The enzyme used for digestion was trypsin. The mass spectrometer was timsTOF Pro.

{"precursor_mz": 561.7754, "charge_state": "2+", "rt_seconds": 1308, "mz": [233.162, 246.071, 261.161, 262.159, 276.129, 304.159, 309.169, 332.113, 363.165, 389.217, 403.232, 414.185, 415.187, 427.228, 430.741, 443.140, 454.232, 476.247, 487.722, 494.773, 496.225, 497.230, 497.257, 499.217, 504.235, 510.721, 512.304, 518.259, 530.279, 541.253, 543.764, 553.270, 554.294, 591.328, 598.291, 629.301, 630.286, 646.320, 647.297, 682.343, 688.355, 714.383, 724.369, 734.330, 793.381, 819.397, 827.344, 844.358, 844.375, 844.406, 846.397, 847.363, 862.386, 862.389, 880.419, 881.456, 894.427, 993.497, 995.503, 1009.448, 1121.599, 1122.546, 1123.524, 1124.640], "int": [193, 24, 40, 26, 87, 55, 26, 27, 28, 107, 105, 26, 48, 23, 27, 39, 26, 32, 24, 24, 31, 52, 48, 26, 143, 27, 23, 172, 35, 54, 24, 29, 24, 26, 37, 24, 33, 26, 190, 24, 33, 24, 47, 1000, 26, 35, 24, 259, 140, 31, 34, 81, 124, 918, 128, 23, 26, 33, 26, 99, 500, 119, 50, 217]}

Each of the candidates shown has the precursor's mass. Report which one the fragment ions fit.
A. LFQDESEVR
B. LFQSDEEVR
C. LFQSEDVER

LFQSEDVER (C).

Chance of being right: 99%
Peak labels:
y6 734.330
y7 862.389
a2 233.162
y5 647.297
y4 518.259
y7-H2O 844.375
precursor 1122.546
b3 389.217
y3 403.232
y8 1009.448
y2 304.159
b2 261.161
b7 819.397
y5-NH3 630.286
b4 476.247
y8-H2O^2+ 496.225
precursor-NH3^2+ 553.270
FQS internal 363.165
y5-H2O 629.301